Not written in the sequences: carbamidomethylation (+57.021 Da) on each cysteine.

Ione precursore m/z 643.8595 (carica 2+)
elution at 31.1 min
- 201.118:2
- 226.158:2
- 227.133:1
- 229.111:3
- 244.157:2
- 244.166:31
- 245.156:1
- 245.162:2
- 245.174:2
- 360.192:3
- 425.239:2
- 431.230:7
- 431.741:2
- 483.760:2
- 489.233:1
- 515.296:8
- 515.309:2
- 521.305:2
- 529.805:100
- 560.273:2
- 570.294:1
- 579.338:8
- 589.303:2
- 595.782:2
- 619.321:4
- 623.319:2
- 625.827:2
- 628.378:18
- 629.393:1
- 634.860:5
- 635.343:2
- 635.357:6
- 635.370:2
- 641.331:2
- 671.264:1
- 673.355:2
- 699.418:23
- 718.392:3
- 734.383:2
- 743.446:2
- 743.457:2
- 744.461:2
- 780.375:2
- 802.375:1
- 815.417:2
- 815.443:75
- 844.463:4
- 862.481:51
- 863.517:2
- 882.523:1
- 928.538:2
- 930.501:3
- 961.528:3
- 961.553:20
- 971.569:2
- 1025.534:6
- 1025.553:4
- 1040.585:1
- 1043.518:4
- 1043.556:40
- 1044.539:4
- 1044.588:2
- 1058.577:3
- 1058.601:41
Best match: EVPVYAIRDPK
Confidence in the match: secure, 99%
Other possibilities: none in contention
Modified residues: none
Precursor error: +1.1 ppm
Share of listed intensity explained: 71%
Cleavages seen: 8 of 10
Taxon: Candidatus Lokiarchaeum
Neutral mass: 1285.704 Da
Residues the ladder does not order: R8-D9, P10-K11
Marked peaks:
244.166  y2
515.296  y4
628.378  y5
699.418  y6
862.481  y7
431.741  y7++
961.553  y8
1058.601  y9
529.805  y9++
579.338  y10++
425.239  b4
1043.556  b9
226.158  y2-H2O
844.463  y7-H2O
1040.585  y9-H2O
570.294  b5-H2O
641.331  b6-H2O
1025.534  b9-H2O
634.860  precursor-H2O++
635.343  precursor-NH3++
360.192  internal-PVY
431.230  internal-PVYA
635.357  precursor-H2O++ 13C

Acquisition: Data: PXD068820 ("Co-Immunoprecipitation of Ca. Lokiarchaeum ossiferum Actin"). The analysed material came from Candidatus Lokiarchaeum ossiferum. Sample details: material: formaldehyde-crosslinked cell lysate; treatment: IgG beads (control); extract: immunoprecipitation, on-bead digest. The sample was digested using trypsin. Acquisition instrument: timsTOF HT.